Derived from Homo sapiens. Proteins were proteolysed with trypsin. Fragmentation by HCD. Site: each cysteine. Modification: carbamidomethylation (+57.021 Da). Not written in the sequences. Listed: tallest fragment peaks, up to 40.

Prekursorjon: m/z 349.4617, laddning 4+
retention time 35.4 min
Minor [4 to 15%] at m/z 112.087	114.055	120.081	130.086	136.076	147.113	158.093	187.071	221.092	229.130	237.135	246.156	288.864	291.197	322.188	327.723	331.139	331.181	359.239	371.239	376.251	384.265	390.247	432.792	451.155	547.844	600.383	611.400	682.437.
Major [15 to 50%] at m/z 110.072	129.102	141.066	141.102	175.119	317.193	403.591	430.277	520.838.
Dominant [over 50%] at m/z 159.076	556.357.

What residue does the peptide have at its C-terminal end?
R, that is, arginine.

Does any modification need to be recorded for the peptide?
None.

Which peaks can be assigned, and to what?
| m/z | ion |
|---|---|
| 175.119 | y(1) |
| 246.156 | y(2) |
| 317.193 | y(3) |
| 430.277 | y(4) |
| 600.383 | y(6) |
| 520.838 | y(10)²⁺ |
| 556.357 | y(11)²⁺ |
| 371.239 | y(11)³⁺ |
| 403.591 | y(12)³⁺ |
| 187.071 | b(2) |
| 158.093 | y(1)-NH3 |
| 229.130 | y(2)-NH3 |
| 547.844 | y(11)-NH3²⁺ |
| 159.076 | a(2) |
| 112.087 | imm. R-NH3 |

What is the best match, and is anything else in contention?
DAPAGRKVGLIAAR (prob. 0.99)

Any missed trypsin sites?
2 in total, after R6 and K7.

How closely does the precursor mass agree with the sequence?
m/z (calc) = 349.4611; error = +1.7 ppm.

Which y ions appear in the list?
y1, y2, y3, y4, y6, y10, y11 and y12.

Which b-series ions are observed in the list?
b2.